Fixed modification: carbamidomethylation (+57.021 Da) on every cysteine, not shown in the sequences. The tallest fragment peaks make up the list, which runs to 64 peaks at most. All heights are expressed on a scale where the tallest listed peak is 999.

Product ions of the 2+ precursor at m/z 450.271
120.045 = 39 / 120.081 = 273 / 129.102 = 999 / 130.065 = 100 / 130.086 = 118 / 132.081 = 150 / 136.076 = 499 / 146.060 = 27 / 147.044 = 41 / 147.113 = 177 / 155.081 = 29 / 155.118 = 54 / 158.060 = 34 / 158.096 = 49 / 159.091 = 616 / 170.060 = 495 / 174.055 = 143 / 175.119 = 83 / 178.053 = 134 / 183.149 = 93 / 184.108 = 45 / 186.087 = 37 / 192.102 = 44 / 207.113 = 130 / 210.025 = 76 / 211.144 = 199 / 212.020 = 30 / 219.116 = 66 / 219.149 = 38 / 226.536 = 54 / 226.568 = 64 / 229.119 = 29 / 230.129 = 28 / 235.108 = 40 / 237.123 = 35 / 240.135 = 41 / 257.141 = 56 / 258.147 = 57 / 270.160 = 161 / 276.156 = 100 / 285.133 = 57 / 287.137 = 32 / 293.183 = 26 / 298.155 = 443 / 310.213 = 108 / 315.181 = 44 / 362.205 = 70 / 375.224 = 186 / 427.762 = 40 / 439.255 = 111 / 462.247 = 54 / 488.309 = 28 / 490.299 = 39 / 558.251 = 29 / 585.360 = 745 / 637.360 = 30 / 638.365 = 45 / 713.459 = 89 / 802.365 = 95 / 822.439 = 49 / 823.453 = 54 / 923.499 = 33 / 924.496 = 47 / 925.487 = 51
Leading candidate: WKPIVEK (confidence 0.99)
Cleavages seen: 6 of 6; Source protein: ABC-type dipeptide transport system, periplasmic component (Ferpe_1462, H9UDD8); Species: Fervidobacterium pennivorans; Order taken from the database: none
Fragment ions: 129.10 y1-H2O, 130.09 y1-NH3, 147.11 y1, 159.09 imm. W, 258.15 y2-H2O, 276.16 y2, 293.18 y5²⁺, 298.16 b2-NH3, 310.21 int PIV, 315.18 b2, 375.22 y3, 439.26 int PIVE, 488.31 y4, 585.36 y5, 713.46 y6

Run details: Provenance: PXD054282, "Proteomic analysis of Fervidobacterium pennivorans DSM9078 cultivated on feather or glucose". The analysed material came from Fervidobacterium pennivorans DSM 9078. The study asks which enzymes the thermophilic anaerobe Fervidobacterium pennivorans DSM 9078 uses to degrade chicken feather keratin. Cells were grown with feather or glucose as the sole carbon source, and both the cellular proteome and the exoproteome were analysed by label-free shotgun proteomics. The proteins underwent trypsin digestion. Which instrument? Orbitrap Exploris 480.